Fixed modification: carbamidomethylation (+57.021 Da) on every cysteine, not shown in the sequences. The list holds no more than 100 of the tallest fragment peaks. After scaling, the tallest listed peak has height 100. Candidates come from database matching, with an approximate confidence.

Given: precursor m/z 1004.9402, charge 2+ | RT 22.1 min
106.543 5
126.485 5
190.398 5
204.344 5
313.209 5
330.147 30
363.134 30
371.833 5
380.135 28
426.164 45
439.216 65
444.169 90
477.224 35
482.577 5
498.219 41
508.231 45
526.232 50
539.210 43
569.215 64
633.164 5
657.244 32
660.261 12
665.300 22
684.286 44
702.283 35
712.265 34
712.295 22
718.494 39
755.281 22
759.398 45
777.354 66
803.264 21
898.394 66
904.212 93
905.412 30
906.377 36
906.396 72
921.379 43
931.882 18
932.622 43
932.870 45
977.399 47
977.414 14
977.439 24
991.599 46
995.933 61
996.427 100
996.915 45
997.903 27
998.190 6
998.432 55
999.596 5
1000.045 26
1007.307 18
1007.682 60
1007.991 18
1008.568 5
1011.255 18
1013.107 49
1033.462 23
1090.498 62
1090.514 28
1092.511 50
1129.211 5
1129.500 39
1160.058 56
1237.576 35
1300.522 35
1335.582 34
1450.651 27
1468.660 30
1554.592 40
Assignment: AEQDVDNFLAENHSYEK
Chance of being right: 99%
Also possible: none in contention
Molecular formula: C86H125N23O33
Calculated mass: 2007.8810 Da
Matched intensity: 26%
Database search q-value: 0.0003
Measured neutral mass: 2007.866 Da
What each peak is: 426.164 b4-H2O | 439.216 y3 | 444.169 b4 | 508.231 y4-H2O | 755.281 b7-NH3 | 777.354 y6 | 906.396 y7 | 931.882 b16 2+ | 977.439 y8 | 995.933 precursor-H2O 2+ | 996.427 precursor-NH3 2+ | 1090.514 y9 | 1237.576 y10

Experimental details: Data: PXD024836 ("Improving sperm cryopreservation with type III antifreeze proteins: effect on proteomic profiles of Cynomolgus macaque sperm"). Conditions of this sample: organism: Macaca fascicularis; material: sperm. The sample was digested using trypsin. MS used: timsTOF Pro.